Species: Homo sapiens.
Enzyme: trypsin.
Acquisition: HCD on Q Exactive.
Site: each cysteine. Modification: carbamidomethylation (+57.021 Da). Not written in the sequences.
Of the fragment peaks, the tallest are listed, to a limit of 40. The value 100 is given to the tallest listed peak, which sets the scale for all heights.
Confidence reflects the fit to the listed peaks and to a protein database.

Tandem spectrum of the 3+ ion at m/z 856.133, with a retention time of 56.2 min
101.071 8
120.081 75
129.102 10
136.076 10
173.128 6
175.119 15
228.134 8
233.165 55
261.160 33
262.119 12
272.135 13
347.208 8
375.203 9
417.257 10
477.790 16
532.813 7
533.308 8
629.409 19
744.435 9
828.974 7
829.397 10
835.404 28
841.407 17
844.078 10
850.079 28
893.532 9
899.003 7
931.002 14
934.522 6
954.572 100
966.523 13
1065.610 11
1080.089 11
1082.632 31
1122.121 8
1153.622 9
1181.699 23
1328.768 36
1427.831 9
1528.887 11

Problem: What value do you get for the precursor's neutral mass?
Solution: Mass (neutral) 2565.377 Da, computed as (m/z − 1.00728) × 3.

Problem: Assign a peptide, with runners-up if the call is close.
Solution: FLFGGLAGM[Oxidation]GATVFVQPLDLVKNR
Chance of being right: 99%
Other candidates: nothing close

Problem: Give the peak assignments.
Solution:
  101.07 imm(Q)
  120.08 imm(F)
  175.12 y1
  228.13 int. VQ
  233.17 a2
  261.16 b2
  262.12 int. FGG
  272.14 y2-NH3
  375.20 int. FVQ
  417.26 y3
  477.79 y8^2+
  532.81 y9-H2O^2+
  533.31 y9-NH3^2+
  629.41 y5
  744.44 y6
  828.97 y15^2+
  899.00 y17-CH4SO^2+
  931.00 y17^2+
  934.52 y18-CH4SO^2+
  954.57 y8
  966.52 y18^2+
  1065.61 y9-NH3
  1080.09 y21^2+
  1082.63 y9
  1153.62 y22^2+
  1181.70 y10
  1328.77 y11
  1427.83 y12
  1528.89 y13

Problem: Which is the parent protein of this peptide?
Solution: Mitochondrial 2-oxoglutarate/malate carrier protein (SLC25A11, Q02978), residues 25 to 48.

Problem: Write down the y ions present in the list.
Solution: y1, y3, y5, y6, y8, y9, y10, y11, y12, y13, y15, y17, y18, y21 and y22.

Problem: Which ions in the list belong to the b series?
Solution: b2.

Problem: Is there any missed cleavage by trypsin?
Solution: 1 found, after K22.